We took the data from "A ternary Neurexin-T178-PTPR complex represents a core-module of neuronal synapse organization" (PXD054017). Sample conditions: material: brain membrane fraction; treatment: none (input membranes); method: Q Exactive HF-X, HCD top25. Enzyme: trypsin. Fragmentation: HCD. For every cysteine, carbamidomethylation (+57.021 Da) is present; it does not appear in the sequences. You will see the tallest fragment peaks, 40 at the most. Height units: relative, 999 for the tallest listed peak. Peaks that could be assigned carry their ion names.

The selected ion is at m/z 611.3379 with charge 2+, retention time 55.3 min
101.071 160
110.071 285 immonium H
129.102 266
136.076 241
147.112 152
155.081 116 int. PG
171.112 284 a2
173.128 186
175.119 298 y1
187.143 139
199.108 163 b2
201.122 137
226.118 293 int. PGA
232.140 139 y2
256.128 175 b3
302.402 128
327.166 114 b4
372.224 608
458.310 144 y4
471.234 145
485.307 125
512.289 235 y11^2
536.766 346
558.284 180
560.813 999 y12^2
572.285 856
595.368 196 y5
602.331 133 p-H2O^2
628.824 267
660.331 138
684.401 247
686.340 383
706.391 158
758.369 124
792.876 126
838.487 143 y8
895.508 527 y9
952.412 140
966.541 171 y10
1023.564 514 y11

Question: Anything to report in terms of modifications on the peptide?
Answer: None.

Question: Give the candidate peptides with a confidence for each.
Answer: TPGAGGSVHLLGR (confident)
Probable second peptide in the scan: GARPGPGLHDNAIDSGSSAAQLPQK, 4+, precursor 611.81. Ions: y1 147.112, y3 372.224, y4 485.307, y6 684.401, b8 706.391